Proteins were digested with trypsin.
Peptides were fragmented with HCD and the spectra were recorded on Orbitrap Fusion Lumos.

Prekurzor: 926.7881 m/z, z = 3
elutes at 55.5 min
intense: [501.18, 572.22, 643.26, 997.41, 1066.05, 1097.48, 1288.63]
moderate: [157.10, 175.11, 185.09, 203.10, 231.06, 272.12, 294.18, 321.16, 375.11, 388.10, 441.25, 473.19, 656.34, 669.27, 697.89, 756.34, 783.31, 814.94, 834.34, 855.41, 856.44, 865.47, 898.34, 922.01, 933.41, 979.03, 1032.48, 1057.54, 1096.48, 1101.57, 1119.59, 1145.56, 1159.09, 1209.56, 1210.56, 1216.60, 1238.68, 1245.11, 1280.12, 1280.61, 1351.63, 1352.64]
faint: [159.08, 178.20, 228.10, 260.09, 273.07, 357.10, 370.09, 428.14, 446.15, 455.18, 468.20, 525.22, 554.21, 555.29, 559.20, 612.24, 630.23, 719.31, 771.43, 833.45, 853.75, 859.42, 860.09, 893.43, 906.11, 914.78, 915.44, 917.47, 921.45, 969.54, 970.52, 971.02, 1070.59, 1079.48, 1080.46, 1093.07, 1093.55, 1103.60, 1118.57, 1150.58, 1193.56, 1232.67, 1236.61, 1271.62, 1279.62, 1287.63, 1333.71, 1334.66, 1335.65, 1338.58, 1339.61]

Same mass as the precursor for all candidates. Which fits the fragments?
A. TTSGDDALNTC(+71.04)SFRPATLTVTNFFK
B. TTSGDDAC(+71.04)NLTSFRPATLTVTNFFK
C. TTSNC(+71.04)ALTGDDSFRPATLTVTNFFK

B, peptide TTSGDDAC(+71.04)NLTSFRPATLTVTNFFK. b and y ions that find a matching peak: 17 for A, 20 for B and 13 for C.

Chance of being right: 90%
Interpreted peaks: 175.11 [a2], 185.09 [b2-H2O], 203.10 [b2], 231.06 [int(DD)], 260.09 [int(SGD)], 272.12 [b3-H2O], 294.18 [y2], 375.11 [int(SGDD)], 441.25 [y3], 555.29 [y4], 559.20 [b6-H2O], 630.23 [b7-H2O], 656.34 [y5], 697.89 [y12 2+], 771.43 [y13 2+], 814.94 [y14 2+], 859.42 [y23 3+], 865.47 [y15 2+], 922.01 [y16 2+], 969.54 [y8], 970.52 [y17-NH3 2+], 971.02 [y17-NH3 2+ iso1], 979.03 [y17 2+], 1057.54 [y18-NH3 2+], 1066.05 [y18 2+], 1070.59 [y9], 1093.07 [y19-NH3 2+], 1101.57 [y19 2+], 1159.09 [y20 2+], 1216.60 [y21 2+], 1236.61 [y22-NH3 2+], 1238.68 [y11], 1245.11 [y22 2+], 1279.62 [y23-H2O 2+], 1280.12 [y23-NH3 2+], 1288.63 [y23 2+]